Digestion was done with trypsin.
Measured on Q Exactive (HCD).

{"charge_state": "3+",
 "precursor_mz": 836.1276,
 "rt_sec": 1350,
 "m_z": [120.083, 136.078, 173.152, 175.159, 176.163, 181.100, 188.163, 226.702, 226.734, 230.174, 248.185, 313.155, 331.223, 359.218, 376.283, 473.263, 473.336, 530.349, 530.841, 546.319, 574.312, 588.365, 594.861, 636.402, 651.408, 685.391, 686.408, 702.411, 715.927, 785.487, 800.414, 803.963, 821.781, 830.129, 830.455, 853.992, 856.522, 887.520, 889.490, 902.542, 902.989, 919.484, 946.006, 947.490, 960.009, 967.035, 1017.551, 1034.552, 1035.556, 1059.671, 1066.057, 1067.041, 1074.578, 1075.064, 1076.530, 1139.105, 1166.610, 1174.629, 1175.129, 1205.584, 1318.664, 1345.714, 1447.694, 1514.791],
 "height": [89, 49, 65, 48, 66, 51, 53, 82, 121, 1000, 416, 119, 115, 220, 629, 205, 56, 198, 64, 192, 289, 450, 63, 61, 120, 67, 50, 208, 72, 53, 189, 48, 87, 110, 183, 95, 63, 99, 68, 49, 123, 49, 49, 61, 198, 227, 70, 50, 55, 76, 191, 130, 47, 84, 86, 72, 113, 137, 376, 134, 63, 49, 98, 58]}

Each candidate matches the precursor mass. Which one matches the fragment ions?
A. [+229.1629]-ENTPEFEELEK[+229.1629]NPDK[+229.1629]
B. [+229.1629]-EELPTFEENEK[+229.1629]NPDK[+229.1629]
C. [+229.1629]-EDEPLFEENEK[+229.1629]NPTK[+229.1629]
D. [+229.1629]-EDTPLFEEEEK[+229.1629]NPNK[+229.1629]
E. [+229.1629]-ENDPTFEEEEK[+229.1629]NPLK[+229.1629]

The answer is [+229.1629]-ENTPEFEELEK[+229.1629]NPDK[+229.1629], option A. b and y ions matched: 24 for A, 13 for B, 4 for C, 4 for D and 7 for E.

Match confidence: 99%
Fragment ions: 376.283: y1 | 588.365: y3 | 702.411: y4 | 1059.671: y5 | 530.349: y5^2+ | 594.861: y6^2+ | 651.408: y7^2+ | 715.927: y8^2+ | 853.992: y10^2+ | 967.035: y12^2+ | 1017.551: y13^2+ | 1074.578: y14^2+ | 359.218: b1 | 473.263: b2 | 574.312: b3 | 800.414: b5 | 947.490: b6 | 1076.530: b7 | 1205.584: b8 | 1318.664: b9 | 1447.694: b10 | 902.989: b11^2+ | 960.009: b12^2+ | 1066.057: b14^2+ | 685.391: y4-17 | 331.223: a1 | 546.319: a3 | 919.484: a6 | 830.129: prec-18^3+ | 830.455: prec-17^3+ | 313.155: NTP internal | 120.083: imm(F) | 230.174: whole tag | 530.841: y5^2+ iso1 | 1075.064: y14^2+ iso1